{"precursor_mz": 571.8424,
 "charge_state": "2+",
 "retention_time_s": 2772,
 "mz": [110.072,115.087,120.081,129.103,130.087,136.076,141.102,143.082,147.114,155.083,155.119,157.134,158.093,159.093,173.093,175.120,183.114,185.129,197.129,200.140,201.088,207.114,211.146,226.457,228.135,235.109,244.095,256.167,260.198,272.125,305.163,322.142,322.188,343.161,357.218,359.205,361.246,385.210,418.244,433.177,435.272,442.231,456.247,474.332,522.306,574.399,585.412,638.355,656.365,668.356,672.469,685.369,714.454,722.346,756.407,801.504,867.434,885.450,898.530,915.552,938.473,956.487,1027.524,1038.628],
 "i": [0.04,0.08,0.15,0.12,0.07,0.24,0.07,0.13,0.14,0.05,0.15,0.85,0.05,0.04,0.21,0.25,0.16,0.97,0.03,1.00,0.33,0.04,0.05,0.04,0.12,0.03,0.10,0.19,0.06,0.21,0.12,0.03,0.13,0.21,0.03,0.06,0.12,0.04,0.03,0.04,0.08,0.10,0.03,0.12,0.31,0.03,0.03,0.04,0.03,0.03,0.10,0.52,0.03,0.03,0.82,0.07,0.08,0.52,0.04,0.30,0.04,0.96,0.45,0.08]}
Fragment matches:
147.114,y1 +K
260.198,y2 +L
361.246,y3 +T
474.332,y4 +L
672.469,y6 +VV
801.504,y7 +E
915.552,y8 +N
228.135,b2 +NI
129.103,y1-H2O
130.087,y1-NH3
898.530,y8-NH3
200.140,a2
Peptide candidates:
#1 NINEVVLTLK | very high, 99%
Modified residues: none | Molecular formula: C51H91N13O16 | Monoisotopic mass: 1141.6707 Da | Share of listed intensity explained: 19% | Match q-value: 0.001 | Measured neutral mass: 1141.670 Da
Probably mixed in: LAAEAYSIFR, 2+, precursor 570.81. Ions: y1 175.120, b2 185.129, b3 256.167, y2 322.188, b4 385.210, y3 435.272, b5 456.247, y4 522.306, y5 685.369, y6 756.407, y7 885.450, y8 956.487, y9 1027.524

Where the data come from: Proteolysis was carried out with trypsin. Ions fragmented via HCD.